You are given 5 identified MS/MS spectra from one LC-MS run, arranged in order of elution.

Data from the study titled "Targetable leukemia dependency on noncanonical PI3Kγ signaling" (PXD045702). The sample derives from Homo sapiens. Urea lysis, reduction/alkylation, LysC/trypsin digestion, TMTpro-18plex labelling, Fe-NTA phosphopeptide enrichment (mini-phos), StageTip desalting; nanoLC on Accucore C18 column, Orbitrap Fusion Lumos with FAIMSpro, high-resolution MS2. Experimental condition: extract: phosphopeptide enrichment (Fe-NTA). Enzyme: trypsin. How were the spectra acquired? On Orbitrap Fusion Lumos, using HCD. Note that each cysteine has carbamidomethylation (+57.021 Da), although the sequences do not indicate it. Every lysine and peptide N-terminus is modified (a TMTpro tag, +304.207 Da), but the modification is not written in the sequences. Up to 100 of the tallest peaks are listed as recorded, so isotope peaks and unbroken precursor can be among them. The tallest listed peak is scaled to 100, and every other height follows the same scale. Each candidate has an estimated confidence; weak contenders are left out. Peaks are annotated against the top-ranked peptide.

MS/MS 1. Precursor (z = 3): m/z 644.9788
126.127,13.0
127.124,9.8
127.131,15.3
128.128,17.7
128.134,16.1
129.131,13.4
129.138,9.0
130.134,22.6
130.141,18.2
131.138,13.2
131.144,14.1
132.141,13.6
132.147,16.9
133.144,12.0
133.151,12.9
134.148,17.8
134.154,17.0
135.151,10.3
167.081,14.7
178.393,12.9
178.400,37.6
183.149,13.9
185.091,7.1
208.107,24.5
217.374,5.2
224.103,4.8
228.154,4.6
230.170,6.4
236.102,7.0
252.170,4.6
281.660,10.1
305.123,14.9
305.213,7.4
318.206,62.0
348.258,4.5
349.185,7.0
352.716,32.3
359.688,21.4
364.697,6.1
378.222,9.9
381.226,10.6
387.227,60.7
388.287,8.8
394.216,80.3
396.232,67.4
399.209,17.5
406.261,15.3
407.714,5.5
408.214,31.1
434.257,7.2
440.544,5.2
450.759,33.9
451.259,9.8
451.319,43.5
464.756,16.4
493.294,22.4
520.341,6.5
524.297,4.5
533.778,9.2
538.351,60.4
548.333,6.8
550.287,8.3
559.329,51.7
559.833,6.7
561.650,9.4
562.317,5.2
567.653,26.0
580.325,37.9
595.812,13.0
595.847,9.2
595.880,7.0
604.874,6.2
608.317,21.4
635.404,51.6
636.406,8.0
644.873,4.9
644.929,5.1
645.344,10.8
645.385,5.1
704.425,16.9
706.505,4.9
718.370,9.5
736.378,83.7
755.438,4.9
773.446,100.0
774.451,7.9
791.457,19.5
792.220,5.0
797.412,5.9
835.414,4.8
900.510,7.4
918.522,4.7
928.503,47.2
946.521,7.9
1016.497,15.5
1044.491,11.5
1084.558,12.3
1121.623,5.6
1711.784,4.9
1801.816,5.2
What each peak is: y1 +K (451.32), y2 +S (538.35), y3 +P (635.40), y3^2+ (318.21), y7^2+ (550.29), b1 +T (406.26), b2 +S (493.29), b3 +S (580.33), b7 (1044.49), y2-H2O (520.34), y4-H3PO4 (704.43), y4-H3PO4^2+ (352.72), y5-H3PO4 (791.46), y5-H3PO4^2+ (396.23), b3-H2O (562.32), b5-H3PO4 (736.38), b7-H3PO4 (946.52), a7 (1016.50), tag ion (305.21), tag reporter (126.13), tag reporter (127.12), tag reporter (127.13), tag reporter (128.13), tag reporter (128.13), tag reporter (129.13), tag reporter (129.14), tag reporter (130.13), tag reporter (130.14), tag reporter (131.14), tag reporter (131.14), tag reporter (132.14), tag reporter (132.15), tag reporter (133.14), tag reporter (133.15), tag reporter (134.15), tag reporter (134.15), tag reporter (135.15), y3 isotope (636.41)
Suggested sequence: TSSSS(ph)PLSS(ph)PSK - 0.90; or TSSS(ph)SPLSS(ph)PSK - 0.05

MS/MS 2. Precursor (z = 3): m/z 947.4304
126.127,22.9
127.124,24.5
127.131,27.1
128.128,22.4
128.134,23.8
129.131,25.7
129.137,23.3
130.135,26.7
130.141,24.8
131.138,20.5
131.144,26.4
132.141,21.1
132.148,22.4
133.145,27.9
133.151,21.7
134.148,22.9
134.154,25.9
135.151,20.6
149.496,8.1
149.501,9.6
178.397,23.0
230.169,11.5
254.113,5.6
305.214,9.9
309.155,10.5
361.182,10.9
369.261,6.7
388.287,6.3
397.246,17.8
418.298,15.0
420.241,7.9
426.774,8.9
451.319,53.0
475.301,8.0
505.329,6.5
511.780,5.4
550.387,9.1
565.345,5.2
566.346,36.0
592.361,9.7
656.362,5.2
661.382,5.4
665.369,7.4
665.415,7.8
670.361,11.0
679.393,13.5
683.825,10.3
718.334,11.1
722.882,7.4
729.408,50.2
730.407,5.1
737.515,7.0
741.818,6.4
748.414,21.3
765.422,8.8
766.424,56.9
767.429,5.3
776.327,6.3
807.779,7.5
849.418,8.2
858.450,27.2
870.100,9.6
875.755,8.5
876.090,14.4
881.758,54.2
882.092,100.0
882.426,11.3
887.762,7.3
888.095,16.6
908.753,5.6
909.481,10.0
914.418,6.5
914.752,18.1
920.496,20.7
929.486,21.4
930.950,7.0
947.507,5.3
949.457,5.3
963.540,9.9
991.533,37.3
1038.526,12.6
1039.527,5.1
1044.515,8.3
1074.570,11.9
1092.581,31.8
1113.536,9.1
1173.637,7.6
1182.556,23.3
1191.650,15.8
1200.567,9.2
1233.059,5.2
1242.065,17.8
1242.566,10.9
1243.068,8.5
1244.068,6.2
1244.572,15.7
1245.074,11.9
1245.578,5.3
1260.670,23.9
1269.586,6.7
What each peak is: y1 +K (451.32), y2 +D (566.35), y3 +Y (729.41), y4 +E (858.45), y5 +A (929.49), y6 +D (1044.52), y10^2+ (741.82), b1 +L (418.30), b2 +S (505.33), b3 +S (592.36), b4 +S (679.39), b5 +S (766.42), b7 +PG (920.50), b8 +A (991.53), b9 +T (1092.58), b10 +V (1191.65), y7-H3PO4 (1113.54), y8-H3PO4 (1200.57), y11-H3PO4^2+ (776.33), b4-H2O (661.38), b5-H2O (748.41), b9-H2O (1074.57), b10-H2O (1173.64), b11-H3PO4 (1260.67), a8 (963.54), tag ion (305.21), tag reporter (126.13), tag reporter (127.12), tag reporter (127.13), tag reporter (128.13), tag reporter (128.13), tag reporter (129.13), tag reporter (129.14), tag reporter (130.14), tag reporter (130.14), tag reporter (131.14), tag reporter (131.14), tag reporter (132.14), tag reporter (132.15), tag reporter (133.15), tag reporter (133.15), tag reporter (134.15), tag reporter (134.15), tag reporter (135.15), y3 isotope (730.41), b5 isotope (767.43)
Suggested sequence: LSSSSPGATVS(ph)PSSS(ph)DAEYDK - 0.90; or LSSSSPGATVS(ph)PSS(ph)SDAEYDK - 0.05

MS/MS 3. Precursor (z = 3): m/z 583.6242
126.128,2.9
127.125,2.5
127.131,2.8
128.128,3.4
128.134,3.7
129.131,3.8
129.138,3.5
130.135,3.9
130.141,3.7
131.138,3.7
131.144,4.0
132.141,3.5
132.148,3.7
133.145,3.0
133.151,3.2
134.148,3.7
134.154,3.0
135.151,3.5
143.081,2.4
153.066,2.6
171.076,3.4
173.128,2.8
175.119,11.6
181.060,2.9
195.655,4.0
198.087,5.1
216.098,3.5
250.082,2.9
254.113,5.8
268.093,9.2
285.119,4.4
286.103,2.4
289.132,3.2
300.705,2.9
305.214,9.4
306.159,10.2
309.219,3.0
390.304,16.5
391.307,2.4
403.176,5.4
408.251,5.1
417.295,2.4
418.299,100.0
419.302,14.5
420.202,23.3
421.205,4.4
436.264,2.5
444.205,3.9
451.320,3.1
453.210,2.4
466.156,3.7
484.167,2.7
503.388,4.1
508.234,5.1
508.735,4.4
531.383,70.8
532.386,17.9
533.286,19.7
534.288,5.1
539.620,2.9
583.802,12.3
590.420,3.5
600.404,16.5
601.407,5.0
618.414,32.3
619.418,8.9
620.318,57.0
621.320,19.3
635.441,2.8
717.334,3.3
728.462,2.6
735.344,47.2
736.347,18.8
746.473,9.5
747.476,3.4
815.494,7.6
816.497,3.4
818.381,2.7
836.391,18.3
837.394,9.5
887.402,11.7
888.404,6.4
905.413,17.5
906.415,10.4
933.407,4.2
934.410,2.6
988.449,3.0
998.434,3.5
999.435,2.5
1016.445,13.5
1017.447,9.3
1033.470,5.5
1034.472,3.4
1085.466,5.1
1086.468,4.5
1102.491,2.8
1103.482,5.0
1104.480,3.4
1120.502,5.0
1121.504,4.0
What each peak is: y1 +R (175.12), y2 +M (306.16), y3 +N (420.20), y4 +L (533.29), y5 +S (620.32), y6 +D (735.34), y7 +T (836.39), b1 +I (418.30), b2 +L (531.38), b3 +S (618.41), b4 +Q (746.47), y2-NH3 (289.13), y3-NH3 (403.18), y6-H2O (717.33), y7-H2O (818.38), y8-H3PO4 (905.41), y8-H3PO4^2+ (453.21), y9-H3PO4 (1033.47), y10-H3PO4 (1120.50), b3-H2O (600.40), b4-H2O (728.46), b5-H3PO4 (815.49), a1 (390.30), a2 (503.39), a3 (590.42), int SQ-H2O (198.09), int SQ (216.10), tag ion (305.21), tag reporter (126.13), tag reporter (127.13), tag reporter (127.13), tag reporter (128.13), tag reporter (128.13), tag reporter (129.13), tag reporter (129.14), tag reporter (130.14), tag reporter (130.14), tag reporter (131.14), tag reporter (131.14), tag reporter (132.14), tag reporter (132.15), tag reporter (133.15), tag reporter (133.15), tag reporter (134.15), tag reporter (134.15), tag reporter (135.15), a1 isotope (391.31), b1 isotope (419.30), y3 isotope (421.21), b2 isotope (532.39), y4 isotope (534.29), b3-H2O isotope (601.41), b3 isotope (619.42), y5 isotope (621.32), y6 isotope (736.35), b4 isotope (747.48), b5-H3PO4 isotope (816.50), y7 isotope (837.39), y8-H3PO4 isotope (906.42), y9-H3PO4 isotope (1034.47), y10-H3PO4 isotope (1121.50)
Suggested sequence: ILSQS(ph)TDSLNMR - 0.99

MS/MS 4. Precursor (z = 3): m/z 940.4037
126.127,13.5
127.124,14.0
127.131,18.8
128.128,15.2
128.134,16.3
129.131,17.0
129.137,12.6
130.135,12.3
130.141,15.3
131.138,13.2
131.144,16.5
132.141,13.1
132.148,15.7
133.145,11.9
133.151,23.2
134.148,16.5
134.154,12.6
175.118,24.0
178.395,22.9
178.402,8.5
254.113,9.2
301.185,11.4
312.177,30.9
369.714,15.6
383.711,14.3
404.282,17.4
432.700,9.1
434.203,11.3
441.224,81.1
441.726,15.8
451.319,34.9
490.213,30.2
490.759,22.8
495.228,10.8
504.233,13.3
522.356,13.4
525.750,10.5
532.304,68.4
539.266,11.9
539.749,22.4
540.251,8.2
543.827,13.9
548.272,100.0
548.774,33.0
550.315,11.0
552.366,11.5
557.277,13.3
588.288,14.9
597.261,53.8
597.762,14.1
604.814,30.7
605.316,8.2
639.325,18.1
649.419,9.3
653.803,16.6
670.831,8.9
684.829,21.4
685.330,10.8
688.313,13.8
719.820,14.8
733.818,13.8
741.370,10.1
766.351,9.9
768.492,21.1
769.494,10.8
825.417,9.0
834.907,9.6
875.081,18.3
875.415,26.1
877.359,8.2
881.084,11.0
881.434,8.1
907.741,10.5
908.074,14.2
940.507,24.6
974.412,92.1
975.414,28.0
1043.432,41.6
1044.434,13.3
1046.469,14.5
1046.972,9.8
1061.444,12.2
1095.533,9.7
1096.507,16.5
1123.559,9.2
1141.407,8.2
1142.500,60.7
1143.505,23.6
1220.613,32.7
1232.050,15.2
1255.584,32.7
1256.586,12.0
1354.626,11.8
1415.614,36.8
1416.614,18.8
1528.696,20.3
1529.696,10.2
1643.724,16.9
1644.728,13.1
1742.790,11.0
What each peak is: y1 +R (175.12), y2 +H (312.18), y4 +FE (588.29), y6 +CE (877.36), y7 +P (974.41), y8 +S(ph) (1141.41), b5^2+ (432.70), b6^2+ +D (490.21), b7^2+ +V (539.75), b8^2+ +D (597.26), b9^2+ +L (653.80), b10^2+ +C (733.82), y8-H3PO4 (1043.43), y9-H3PO4 (1142.50), y10-H3PO4 (1255.58), y11-H3PO4 (1415.61), y12-H3PO4 (1528.70), y13-H3PO4 (1643.72), y14-H3PO4 (1742.79), y17-H3PO4^2+ (1046.47), b3-H3PO4 (532.30), b5-H3PO4^2+ (383.71), b6-H3PO4 (881.43), b7-H3PO4^2+ (490.76), b8-H3PO4 (1095.53), b8-H3PO4^2+ (548.27), b9-H3PO4^2+ (604.81), b10-H3PO4^2+ (684.83), b11-H3PO4^2+ (741.37), precursor-H3PO4^3+ (907.74), tag reporter (126.13), tag reporter (127.12), tag reporter (127.13), tag reporter (128.13), tag reporter (128.13), tag reporter (129.13), tag reporter (129.14), tag reporter (130.14), tag reporter (130.14), tag reporter (131.14), tag reporter (131.14), tag reporter (132.14), tag reporter (132.15), tag reporter (133.15), tag reporter (133.15), tag reporter (134.15), tag reporter (134.15), b7^2+ isotope (540.25), b8-H3PO4^2+ isotope (548.77), b8^2+ isotope (597.76), b9-H3PO4^2+ isotope (605.32), b10-H3PO4^2+ isotope (685.33), precursor-H3PO4^3+ isotope (908.07), y7 isotope (975.41), y8-H3PO4 isotope (1044.43), y17-H3PO4^2+ isotope (1046.97), y9-H3PO4 isotope (1143.51), y10-H3PO4 isotope (1256.59), y11-H3PO4 isotope (1416.61), y12-H3PO4 isotope (1529.70), y13-H3PO4 isotope (1644.73)
Suggested sequence: SAS(ph)PHDVDLCLVS(ph)PCEFEHR - 0.95

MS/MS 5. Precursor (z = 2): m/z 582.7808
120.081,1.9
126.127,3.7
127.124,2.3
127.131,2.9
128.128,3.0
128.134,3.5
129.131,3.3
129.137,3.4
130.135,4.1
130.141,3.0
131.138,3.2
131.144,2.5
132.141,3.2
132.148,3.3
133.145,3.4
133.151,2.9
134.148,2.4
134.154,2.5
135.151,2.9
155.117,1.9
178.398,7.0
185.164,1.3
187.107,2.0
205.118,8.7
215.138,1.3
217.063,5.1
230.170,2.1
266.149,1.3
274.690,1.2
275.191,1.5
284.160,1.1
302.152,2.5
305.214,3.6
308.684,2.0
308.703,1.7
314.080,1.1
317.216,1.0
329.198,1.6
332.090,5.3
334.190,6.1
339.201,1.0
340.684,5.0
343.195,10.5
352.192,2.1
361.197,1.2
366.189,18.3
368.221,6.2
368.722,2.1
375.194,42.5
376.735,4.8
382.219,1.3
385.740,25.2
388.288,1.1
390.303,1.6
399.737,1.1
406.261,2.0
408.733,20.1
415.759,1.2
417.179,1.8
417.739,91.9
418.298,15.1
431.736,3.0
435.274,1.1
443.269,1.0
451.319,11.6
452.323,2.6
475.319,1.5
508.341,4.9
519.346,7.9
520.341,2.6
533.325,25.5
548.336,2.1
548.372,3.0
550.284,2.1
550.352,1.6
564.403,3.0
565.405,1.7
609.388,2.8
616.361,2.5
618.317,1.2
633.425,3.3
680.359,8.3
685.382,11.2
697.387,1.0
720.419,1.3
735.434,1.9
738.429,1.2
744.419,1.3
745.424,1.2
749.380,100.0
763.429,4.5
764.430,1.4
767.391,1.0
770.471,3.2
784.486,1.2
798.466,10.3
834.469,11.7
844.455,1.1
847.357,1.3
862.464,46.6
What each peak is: y2 +VS (205.12), b1 +L (418.30), b2 +D (533.33), b3 +M(ox) (680.36), b4 +S(ph) (847.36), y2-H2O (187.11), b3-CH4SO (616.36), b4-H3PO4 (749.38), b5-H3PO4 (862.46), a1 (390.30), tag ion (305.21), tag reporter (126.13), tag reporter (127.12), tag reporter (127.13), tag reporter (128.13), tag reporter (128.13), tag reporter (129.13), tag reporter (129.14), tag reporter (130.14), tag reporter (130.14), tag reporter (131.14), tag reporter (131.14), tag reporter (132.14), tag reporter (132.15), tag reporter (133.15), tag reporter (133.15), tag reporter (134.15), tag reporter (134.15), tag reporter (135.15)
Suggested sequence: LDM(ox)S(ph)LVS - 0.99